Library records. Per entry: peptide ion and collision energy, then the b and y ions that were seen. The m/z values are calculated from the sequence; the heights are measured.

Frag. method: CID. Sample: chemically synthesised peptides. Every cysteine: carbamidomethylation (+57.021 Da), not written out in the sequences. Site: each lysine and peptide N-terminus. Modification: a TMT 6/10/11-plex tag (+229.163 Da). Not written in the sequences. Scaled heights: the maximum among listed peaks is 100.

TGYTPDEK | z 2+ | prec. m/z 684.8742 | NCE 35
m/z=1038.5305; relInt=3; id=y7
m/z=993.4727; relInt=3; id=b7
m/z=981.5090; relInt=1; id=y6
m/z=864.4301; relInt=12; id=b6
m/z=818.4457; relInt=3; id=y5
m/z=717.3980; relInt=6; id=y4
m/z=652.3503; relInt=100; id=b4
m/z=620.3453; relInt=1; id=y3
m/z=551.3027; relInt=3; id=b3
m/z=505.3183; relInt=11; id=y2
m/z=388.2393; relInt=1; id=b2
m/z=376.2757; relInt=7; id=y1
m/z=331.2179; relInt=2; id=b1

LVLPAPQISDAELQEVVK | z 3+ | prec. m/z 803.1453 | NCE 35
m/z=1576.9148; relInt=8; id=b13
m/z=1463.8307; relInt=4; id=b12
m/z=1334.7881; relInt=4; id=b11
m/z=1263.7510; relInt=6; id=b10
m/z=1148.7241; relInt=2; id=b9
m/z=1144.6775; relInt=4; id=y8
m/z=1073.6404; relInt=4; id=y7
m/z=1061.6920; relInt=12; id=b8
m/z=1033.0907; relInt=8; id=y17^2
m/z=948.6080; relInt=6; id=b7
m/z=944.5978; relInt=10; id=y6
m/z=927.0145; relInt=6; id=y15^2
m/z=878.4882; relInt=4; id=y14^2
m/z=842.9696; relInt=8; id=y13^2
m/z=831.5137; relInt=12; id=y5
m/z=794.4432; relInt=10; id=y12^2
m/z=730.4139; relInt=15; id=y11^2
m/z=723.4966; relInt=38; id=b5
m/z=703.4551; relInt=31; id=y4
m/z=673.8719; relInt=6; id=y10^2
m/z=652.4595; relInt=4; id=b4
m/z=630.3558; relInt=33; id=y9^2
m/z=574.4125; relInt=31; id=y3
m/z=572.8424; relInt=8; id=y8^2
m/z=555.4067; relInt=38; id=b3
m/z=475.3441; relInt=85; id=y2
m/z=472.8026; relInt=6; id=y6^2
m/z=442.3227; relInt=31; id=b2
m/z=416.2605; relInt=4; id=y5^2
m/z=376.2757; relInt=100; id=y1
m/z=343.2543; relInt=15; id=b1

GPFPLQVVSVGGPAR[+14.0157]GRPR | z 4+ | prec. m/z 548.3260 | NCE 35
m/z=968.5767; relInt=10; id=b7
m/z=869.5082; relInt=37; id=b6
m/z=830.4919; relInt=1; id=y16^2
m/z=781.9655; relInt=10; id=y15^2
m/z=741.4497; relInt=28; id=b5
m/z=726.4482; relInt=10; id=y6
m/z=725.4235; relInt=87; id=y14^2
m/z=661.3942; relInt=73; id=y13^2
m/z=611.8600; relInt=99; id=y12^2
m/z=603.0198; relInt=8; id=y17^3
m/z=562.3258; relInt=100; id=y11^2
m/z=553.9970; relInt=8; id=y16^3
m/z=531.3129; relInt=91; id=b3
m/z=518.8098; relInt=36; id=y10^2
m/z=485.2943; relInt=56; id=y4
m/z=483.9514; relInt=19; id=y14^3
m/z=469.2756; relInt=50; id=y9^2
m/z=441.2652; relInt=22; id=y13^3
m/z=440.7648; relInt=8; id=y8^2
m/z=412.2541; relInt=2; id=y7^2
m/z=408.2424; relInt=13; id=y12^3
m/z=384.2444; relInt=1; id=b2
m/z=375.2196; relInt=1; id=y11^3
m/z=272.1717; relInt=1; id=y2